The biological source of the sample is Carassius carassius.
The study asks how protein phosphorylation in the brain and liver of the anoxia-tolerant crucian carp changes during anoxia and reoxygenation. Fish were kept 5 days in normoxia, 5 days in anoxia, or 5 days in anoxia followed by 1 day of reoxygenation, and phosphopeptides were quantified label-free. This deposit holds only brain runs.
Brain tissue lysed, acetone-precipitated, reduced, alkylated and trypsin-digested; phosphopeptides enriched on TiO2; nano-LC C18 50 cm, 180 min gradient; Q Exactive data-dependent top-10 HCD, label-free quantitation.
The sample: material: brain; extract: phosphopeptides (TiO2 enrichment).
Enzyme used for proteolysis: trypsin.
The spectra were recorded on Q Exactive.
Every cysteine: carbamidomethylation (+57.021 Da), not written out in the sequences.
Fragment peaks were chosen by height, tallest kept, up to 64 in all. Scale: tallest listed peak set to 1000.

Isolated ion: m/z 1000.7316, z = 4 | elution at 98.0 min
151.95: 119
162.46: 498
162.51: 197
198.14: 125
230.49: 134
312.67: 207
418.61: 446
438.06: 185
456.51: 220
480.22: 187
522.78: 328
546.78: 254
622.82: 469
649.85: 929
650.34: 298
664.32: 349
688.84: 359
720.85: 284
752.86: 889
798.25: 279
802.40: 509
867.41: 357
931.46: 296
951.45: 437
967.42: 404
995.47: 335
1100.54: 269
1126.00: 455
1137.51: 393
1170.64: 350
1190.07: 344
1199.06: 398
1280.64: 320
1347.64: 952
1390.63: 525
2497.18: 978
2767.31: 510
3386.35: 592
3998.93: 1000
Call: AGSLHKHELAEAMEVEQEGLVEHQPLEQDDLNFEK - low, 60%
Observed mass: 3998.897 Da
Peak assignments: 522.78 (b10++); 622.82 (b12++); 752.86 (b14++); 802.40 (b15++); 995.47 (b18++); 1137.51 (y9); 1199.06 (y20++); 1347.64 (y11)